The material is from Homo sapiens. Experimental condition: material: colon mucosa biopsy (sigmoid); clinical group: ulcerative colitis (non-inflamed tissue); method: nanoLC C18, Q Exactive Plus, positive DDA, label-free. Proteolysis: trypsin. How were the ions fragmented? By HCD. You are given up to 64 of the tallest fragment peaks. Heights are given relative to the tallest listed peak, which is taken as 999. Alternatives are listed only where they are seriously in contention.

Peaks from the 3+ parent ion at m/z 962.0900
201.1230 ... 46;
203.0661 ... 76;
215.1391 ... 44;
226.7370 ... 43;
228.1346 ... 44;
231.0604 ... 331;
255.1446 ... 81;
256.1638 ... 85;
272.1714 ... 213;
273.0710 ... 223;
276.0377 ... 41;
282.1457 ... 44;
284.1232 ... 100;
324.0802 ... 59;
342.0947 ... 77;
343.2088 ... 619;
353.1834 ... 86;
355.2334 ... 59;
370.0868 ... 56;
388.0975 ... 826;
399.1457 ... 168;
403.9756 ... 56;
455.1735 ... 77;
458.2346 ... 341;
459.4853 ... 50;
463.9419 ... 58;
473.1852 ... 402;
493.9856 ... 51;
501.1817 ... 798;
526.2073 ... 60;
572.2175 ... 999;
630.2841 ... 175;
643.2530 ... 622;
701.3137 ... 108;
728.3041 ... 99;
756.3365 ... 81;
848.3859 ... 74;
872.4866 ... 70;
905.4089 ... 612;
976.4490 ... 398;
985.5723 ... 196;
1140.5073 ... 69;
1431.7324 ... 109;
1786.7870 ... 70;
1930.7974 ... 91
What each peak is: 272.1714 y(2) | 343.2088 y(3) | 458.2346 y(4) | 630.2841 y(6) | 701.3137 y(7) | 848.3859 y(8) | 905.4089 y(9) | 976.4490 y(10) | 255.1446 y(2)-NH3 | 256.1638 internal IAA | 284.1232 internal DAP | 355.2334 internal AALV
Proposed peptide: MDDDIAALVVDNGSGM[Oxidation]C[Carbamidomethyl]KAGFAGDDAPR 70%; or M[Oxidation]DDDIAALVVDNGSGMC[Carbamidomethyl]KAGFAGDDAPR 15%
Protein: Actin, cytoplasmic 1 (ACTB, P60709)
Protein positions: 1-28
Species: Homo sapiens